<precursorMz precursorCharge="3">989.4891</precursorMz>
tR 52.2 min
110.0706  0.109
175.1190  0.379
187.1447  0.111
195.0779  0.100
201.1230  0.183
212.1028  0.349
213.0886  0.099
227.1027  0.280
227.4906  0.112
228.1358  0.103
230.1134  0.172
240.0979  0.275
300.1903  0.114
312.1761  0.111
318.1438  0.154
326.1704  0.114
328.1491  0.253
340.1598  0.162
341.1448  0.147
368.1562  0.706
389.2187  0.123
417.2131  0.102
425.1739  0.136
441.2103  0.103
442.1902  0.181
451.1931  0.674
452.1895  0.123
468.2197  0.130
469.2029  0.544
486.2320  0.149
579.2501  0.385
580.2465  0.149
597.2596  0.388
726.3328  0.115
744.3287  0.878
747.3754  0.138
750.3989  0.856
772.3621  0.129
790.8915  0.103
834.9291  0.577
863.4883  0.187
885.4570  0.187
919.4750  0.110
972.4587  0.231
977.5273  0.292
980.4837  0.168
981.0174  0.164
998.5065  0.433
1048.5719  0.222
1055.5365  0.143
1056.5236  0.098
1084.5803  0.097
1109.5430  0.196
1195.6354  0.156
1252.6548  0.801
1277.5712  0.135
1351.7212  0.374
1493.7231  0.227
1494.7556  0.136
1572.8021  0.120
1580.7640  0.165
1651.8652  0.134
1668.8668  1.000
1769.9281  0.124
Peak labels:
- 175.1190: y1
- 312.1761: y2
- 750.3989: y6
- 863.4883: y7
- 977.5273: y8
- 1048.5719: y9
- 1195.6354: y10
- 1252.6548: y11
- 1351.7212: y12
- 1668.8668: y15
- 834.9291: y15(2+)
- 1769.9281: y16
- 885.4570: y16(2+)
- 998.5065: y18(2+)
- 1055.5365: y19(2+)
- 240.0979: b2
- 368.1562: b3
- 469.2029: b4
- 597.2596: b5
- 744.3287: b6
- 451.1931: b4-H2O
- 579.2501: b5-H2O
- 212.1028: a2
- 340.1598: a3
- 441.2103: a4
- 227.1027: internal PE
- 228.1358: internal IN
- 230.1134: internal QT
- 318.1438: internal PGY
- 328.1491: internal PET
- 341.1448: internal NPE
- 389.2187: internal QFI
- 417.2131: internal PGYV
- 442.1902: internal NPET
- 486.2320: internal QQTQ
- 110.0706: imm(H)
Rank 1: (pyro)-QQQTQFINPETPGYVGFANLPNQVHR, high
Mods: cyclisation to pyroglutamate on the N-terminus
Molecular formula: C133H196N38O40
Calculated monoisotopic mass: 2965.4471 Da
Explained intensity: 76%
Cleavages seen: 18 of 25
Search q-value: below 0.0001
Organism: Bos taurus
Precursor neutral mass: 2965.445 Da

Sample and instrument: The sample material stems from Bos taurus. Sample details: strain: Holstein; material: rumen epithelium. Digested with trypsin. The mass spectrometer used was Q Exactive HF, with HCD as the fragmentation method.